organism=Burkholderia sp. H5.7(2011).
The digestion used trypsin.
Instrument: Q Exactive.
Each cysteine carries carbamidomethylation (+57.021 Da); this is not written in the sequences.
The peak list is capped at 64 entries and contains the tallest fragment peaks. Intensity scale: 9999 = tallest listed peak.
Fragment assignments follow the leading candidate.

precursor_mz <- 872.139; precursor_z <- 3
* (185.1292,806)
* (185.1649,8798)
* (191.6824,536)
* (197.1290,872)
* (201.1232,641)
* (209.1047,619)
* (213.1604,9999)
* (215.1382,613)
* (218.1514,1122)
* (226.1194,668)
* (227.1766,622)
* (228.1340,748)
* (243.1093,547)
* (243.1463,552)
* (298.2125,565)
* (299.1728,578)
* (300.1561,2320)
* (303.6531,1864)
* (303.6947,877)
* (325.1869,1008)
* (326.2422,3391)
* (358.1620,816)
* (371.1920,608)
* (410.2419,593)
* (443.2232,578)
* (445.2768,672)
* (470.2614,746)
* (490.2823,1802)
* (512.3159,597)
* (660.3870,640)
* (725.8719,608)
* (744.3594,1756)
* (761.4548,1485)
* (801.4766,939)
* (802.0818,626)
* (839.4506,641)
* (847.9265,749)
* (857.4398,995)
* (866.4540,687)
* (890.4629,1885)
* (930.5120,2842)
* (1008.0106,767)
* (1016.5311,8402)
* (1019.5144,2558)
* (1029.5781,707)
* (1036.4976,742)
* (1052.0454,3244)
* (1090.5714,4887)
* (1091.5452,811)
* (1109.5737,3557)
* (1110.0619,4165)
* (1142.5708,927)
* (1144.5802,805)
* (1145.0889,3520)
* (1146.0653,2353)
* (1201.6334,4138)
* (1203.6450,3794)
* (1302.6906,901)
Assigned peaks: 218.1514: y2 +AK, 445.2768: y4 +NI, 801.4766: y8, 930.5120: y9 +E, 1029.5781: y10 +V, 1016.5311: y20^2, 1052.0454: y21^2 +A, 1109.5737: y22^2 +D, 1145.0889: y23^2 +A, 1201.6334: y24^2 +L, 213.1604: b2 +VL, 326.2422: b3 +L, 512.3159: b5 +AD, 201.1232: y2-17, 1008.0106: y20-17^2, 185.1649: a2, 866.4540: prec-17^3, 185.1292: LA internal, 226.1194: PQ internal, 227.1766: LL internal, 228.1340: LN internal, 298.2125: LLA internal, 299.1728: ALN internal, 300.1561: LAD internal, 371.1920: LADA internal, 410.2419: APQL internal
Peptide call: VLLADAPQLAAGLAENVEATALNIAK with a potassium ion in place of a proton (+37.956 Da) (unlocalised) [0.40]